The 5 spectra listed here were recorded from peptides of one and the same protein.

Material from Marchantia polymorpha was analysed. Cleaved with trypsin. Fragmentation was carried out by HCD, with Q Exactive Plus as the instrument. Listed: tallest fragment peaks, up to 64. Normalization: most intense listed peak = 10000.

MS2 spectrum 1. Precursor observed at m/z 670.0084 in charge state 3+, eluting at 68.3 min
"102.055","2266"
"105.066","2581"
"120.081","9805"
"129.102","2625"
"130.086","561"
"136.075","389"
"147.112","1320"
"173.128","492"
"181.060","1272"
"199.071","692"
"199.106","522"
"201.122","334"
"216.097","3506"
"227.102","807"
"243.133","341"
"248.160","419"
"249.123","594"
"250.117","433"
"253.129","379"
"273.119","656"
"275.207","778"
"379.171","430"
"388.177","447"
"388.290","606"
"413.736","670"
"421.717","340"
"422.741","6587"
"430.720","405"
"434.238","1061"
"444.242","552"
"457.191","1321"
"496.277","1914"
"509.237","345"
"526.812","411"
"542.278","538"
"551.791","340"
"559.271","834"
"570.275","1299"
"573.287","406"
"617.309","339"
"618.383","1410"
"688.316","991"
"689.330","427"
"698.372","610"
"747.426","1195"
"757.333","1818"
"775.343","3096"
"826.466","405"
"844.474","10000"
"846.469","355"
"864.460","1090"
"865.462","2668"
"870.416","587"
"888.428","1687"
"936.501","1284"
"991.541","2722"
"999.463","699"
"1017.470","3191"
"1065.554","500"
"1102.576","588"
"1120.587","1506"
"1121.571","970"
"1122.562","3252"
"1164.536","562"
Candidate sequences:
1. SDKLDESIEFPETEIKK - confident, 99%
What each peak is:
mz,ion
102.055,Imm-E
120.081,Imm-F
129.102,y1-H2O
130.086,y1-NH3
147.112,y1
173.128,internal SI-CO
199.106,internal PE-CO
201.122,internal SI
227.102,internal PE
243.133,internal IE
275.207,y2
379.171,b7-H2O 2+
388.177,b7 2+
388.290,y3
413.736,y7-H2O 2+
422.741,y7 2+
444.242,b4
457.191,internal PETE
496.277,y8 2+
509.237,b9 2+
551.791,y9-H2O 2+
559.271,b5
570.275,internal PETEI
618.383,y5
688.316,b6
698.372,internal PETEIK
747.426,y6
757.333,b7-H2O
775.343,b7
826.466,y7-H2O
844.474,y7
870.416,b8-H2O
888.428,b8
991.541,y8
999.463,b9-H2O
1017.470,b9
1102.576,y9-H2O
1120.587,y9
1164.536,b10

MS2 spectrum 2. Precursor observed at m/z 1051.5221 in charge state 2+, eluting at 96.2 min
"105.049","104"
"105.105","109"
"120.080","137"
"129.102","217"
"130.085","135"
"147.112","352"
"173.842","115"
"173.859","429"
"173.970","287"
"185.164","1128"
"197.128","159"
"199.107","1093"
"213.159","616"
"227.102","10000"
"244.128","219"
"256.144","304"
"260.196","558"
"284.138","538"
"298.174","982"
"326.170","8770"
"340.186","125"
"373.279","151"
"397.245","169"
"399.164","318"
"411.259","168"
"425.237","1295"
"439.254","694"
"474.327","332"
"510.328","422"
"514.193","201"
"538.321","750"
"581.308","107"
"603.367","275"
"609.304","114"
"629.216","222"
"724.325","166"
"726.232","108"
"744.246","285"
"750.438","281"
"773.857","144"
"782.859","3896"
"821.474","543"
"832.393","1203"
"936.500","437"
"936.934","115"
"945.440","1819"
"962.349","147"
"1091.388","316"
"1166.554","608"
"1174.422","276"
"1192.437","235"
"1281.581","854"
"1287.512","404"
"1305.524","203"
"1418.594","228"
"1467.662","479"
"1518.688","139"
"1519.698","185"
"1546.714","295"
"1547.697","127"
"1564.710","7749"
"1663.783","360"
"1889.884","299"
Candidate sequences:
1. VIPEVPWDDDDAFETILK - confident, 99%
What each peak is:
mz,ion
120.080,Imm-F
129.102,y1-H2O
130.085,y1-NH3
147.112,y1
185.164,a2
197.128,internal VP
199.107,internal PE-CO
213.159,b2
227.102,internal PE
256.144,internal PW-CO
260.196,y2
284.138,internal PW
326.170,internal PEV
340.186,internal IPE
373.279,y3
399.164,internal PWD
411.259,a4
439.254,b4
474.327,y4
510.328,a5
514.193,internal PWDD
538.321,b5
603.367,y5
609.304,internal PEVPW
629.216,internal PWDDD
724.325,internal PEVPWD
744.246,internal PWDDDD
750.438,y6
773.857,y13-H2O 2+
782.859,y13 2+
821.474,y7
832.393,y14 2+
936.934,y16-NH3 2+
945.440,y16 2+
1467.662,y12
1547.697,y13-NH3
1564.710,y13
1663.783,y14
1889.884,y16

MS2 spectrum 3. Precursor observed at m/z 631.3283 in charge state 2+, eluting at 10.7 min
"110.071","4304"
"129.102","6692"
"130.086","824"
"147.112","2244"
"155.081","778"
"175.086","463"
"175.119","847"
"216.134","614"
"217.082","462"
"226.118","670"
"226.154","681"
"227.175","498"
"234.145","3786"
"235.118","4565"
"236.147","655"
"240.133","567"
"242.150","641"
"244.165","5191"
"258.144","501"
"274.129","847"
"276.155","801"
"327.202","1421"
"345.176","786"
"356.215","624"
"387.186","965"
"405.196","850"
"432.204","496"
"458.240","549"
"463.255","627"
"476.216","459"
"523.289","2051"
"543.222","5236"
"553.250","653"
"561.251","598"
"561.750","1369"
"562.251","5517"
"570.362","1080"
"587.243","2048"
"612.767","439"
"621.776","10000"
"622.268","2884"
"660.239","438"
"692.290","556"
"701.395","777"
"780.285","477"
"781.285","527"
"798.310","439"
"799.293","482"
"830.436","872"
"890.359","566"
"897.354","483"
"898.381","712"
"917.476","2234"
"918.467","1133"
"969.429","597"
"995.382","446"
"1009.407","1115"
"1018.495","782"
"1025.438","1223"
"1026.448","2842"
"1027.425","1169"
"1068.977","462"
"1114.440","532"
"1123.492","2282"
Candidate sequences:
1. TDKSEMPTKPK - confident, 99%
What each peak is:
mz,ion
129.102,y1-H2O
130.086,y1-NH3
147.112,y1
217.082,b2
226.154,y2-H2O
244.165,y2
345.176,b3
432.204,b4
523.289,y9 2+
561.251,b5
570.362,y5
692.290,b6
701.395,y6
830.436,y7
917.476,y8
1018.495,b9

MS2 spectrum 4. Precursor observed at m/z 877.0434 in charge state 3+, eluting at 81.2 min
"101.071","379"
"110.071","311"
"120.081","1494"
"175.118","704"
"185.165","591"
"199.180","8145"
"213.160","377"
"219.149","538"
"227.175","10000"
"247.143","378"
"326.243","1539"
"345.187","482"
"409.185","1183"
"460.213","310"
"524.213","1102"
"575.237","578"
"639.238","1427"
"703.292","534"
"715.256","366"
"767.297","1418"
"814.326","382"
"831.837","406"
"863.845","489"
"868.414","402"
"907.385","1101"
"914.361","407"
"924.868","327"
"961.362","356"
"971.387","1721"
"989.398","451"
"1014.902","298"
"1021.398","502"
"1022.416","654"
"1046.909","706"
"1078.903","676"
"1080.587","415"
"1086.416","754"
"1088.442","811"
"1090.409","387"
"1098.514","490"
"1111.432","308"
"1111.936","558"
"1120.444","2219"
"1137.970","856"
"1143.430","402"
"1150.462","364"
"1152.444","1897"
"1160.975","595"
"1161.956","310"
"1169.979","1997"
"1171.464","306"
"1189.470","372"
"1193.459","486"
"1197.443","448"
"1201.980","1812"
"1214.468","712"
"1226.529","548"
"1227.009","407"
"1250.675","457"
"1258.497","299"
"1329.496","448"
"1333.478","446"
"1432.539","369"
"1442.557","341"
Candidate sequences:
1. ILVFDEADHM(+15.99)LDQDGFQDDSM(+15.99)R - confident, 99%
What each peak is:
mz,ion
101.071,Imm-Q
110.071,Imm-H
120.081,Imm-F
175.118,y1
185.165,internal LV-CO
199.180,a2
213.160,internal LV
219.149,internal VF-CO
227.175,b2
247.143,internal VF
326.243,b3
345.187,y3-CH4SO
409.185,y3
460.213,y4-CH4SO
524.213,y4
575.237,y5-CH4SO
639.238,y5
767.297,y6
831.837,y14-CH4SO 2+
863.845,y14 2+
907.385,y8-CH4SO
914.361,y7
971.387,y8
989.398,y17-CH4SO 2+
1021.398,y17 2+
1022.416,y9-CH4SO
1046.909,y18-CH4SO 2+
1078.903,y18 2+
1086.416,y9
1120.444,y19-CH4SO 2+
1143.430,y19-H2O 2+
1152.444,y19 2+
1169.979,y20-CH4SO 2+
1193.459,y20-NH3 2+
1197.443,y10-NH3
1201.980,y20 2+
1214.468,y10
1329.496,y11

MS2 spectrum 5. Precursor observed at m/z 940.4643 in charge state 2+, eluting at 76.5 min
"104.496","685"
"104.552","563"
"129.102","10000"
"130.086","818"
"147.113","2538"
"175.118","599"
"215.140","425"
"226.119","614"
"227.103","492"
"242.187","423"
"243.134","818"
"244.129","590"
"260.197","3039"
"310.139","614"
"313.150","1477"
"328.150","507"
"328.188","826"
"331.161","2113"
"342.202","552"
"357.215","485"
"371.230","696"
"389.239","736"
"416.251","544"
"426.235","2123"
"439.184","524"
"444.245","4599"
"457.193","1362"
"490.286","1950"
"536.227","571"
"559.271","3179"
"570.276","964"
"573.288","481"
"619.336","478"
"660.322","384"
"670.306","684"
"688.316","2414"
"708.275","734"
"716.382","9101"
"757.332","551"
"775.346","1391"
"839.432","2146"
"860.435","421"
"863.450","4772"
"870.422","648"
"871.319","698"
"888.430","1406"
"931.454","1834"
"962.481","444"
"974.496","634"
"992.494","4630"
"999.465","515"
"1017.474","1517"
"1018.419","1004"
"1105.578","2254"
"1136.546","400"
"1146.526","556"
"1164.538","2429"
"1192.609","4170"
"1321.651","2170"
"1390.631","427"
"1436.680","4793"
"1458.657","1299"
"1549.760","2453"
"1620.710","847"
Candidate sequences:
1. SDKLDESIEFPETEIK - confident, 99%
What each peak is:
mz,ion
129.102,y1-H2O
130.086,y1-NH3
147.113,y1
215.140,internal IE-CO
227.103,internal PE
242.187,y2-H2O
243.134,internal IE
244.129,internal DK
260.197,y2
310.139,internal PET-H2O
313.150,b3-H2O
328.150,internal PET
331.161,b3
357.215,internal DKL
371.230,y3-H2O
389.239,y3
416.251,a4
426.235,b4-H2O
444.245,b4
457.193,internal PETE
490.286,y4
559.271,b5
570.276,internal PETEI
660.322,a6
670.306,b6-H2O
688.316,b6
716.382,y6
757.332,b7-H2O
775.346,b7
839.432,y14 2+
860.435,a8
863.450,y7
870.422,b8-H2O
888.430,b8
931.454,precursor-H2O 2+
992.494,y8
999.465,b9-H2O
1017.474,b9
1105.578,y9
1136.546,a10
1146.526,b10-H2O
1164.538,b10
1192.609,y10
1321.651,y11
1390.631,b12
1436.680,y12
1549.760,y13

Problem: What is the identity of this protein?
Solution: RNA helicase (AXG93_1923s1700, A0A176VDJ7).

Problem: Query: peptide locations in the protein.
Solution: TDKSEMPTKPK (69-79), SDKLDESIEFPETEIK (116-131), SDKLDESIEFPETEIKK (116-132), ILVFDEADHMLDQDGFQDDSMR (295-316), VIPEVPWDDDDAFETILK (526-543).

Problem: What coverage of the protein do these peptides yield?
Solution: 68/548 residues (12%).